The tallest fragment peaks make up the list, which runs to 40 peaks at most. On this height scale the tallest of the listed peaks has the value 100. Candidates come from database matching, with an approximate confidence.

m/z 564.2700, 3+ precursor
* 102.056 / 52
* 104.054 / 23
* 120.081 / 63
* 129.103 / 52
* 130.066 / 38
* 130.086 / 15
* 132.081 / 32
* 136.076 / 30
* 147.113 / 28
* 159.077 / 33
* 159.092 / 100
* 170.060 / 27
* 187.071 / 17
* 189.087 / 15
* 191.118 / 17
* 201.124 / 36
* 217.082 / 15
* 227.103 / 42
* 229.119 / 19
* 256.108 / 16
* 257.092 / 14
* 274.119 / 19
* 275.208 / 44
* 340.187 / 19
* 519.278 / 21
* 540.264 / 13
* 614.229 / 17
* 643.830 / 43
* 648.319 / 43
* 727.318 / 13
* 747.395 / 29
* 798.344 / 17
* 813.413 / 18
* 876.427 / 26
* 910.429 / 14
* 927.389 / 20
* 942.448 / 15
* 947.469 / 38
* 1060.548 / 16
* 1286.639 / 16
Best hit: WSMPELAEVEEN[Deamidated]KK - 99%
Calculated mass: 1689.7920 Da
Precursor error: -2.3 ppm
Neutral mass: 1689.788 Da
Peak annotations: 147.11 y1, 275.21 y2, 519.28 y4, 648.32 y5, 747.40 y6, 876.43 y7, 947.47 y8, 1060.55 y9, 1286.64 y11, 643.83 y11++, 274.12 b2, 129.10 y1-H2O, 130.09 y1-NH3, 256.11 b2-H2O, 201.12 internal-EV-CO, 227.10 internal-PE, 229.12 internal-EV, 340.19 internal-PEL, 540.26 internal-PELAE, 102.06 Imm-E, 104.05 Imm-M, 159.09 Imm-W

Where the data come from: Origin (species): Homo sapiens. Experimental condition: material: cell line. Proteins were digested with trypsin. The fragmentation method was HCD.